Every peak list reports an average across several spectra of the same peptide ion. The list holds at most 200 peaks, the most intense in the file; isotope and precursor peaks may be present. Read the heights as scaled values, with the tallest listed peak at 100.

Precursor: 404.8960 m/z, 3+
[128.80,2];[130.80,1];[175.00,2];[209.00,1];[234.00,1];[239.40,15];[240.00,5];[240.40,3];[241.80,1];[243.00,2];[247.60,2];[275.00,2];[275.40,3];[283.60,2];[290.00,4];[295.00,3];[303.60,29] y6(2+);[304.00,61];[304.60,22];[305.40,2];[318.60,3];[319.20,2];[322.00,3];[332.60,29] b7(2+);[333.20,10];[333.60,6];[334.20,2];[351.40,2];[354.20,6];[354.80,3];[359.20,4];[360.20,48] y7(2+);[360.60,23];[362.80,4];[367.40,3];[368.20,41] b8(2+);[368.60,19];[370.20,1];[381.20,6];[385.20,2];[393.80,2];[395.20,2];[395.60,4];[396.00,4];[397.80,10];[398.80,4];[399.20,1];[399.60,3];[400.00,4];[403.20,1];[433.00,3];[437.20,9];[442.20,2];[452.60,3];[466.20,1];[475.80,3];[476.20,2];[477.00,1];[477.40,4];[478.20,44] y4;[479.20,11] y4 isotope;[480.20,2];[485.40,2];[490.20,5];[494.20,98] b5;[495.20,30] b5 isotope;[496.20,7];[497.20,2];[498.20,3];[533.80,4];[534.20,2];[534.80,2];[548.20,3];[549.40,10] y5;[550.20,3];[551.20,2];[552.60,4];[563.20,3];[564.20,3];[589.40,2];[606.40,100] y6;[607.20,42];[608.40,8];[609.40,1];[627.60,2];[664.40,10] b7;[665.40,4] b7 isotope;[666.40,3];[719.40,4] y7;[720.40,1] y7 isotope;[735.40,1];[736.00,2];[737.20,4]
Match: HSVGIIGAPFSK
Conf.: almost certain
Not ruled out: none
Mods: none
Monoisotopic mass: 1211.6663 Da
Bond coverage: 4 of 11
Order not shown by the fragments: H1-I5, P9-K12

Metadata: The sample comes from Danio rerio. The spectra were recorded with CID fragmentation. Fragment m/z values are accurate only to about 0.5.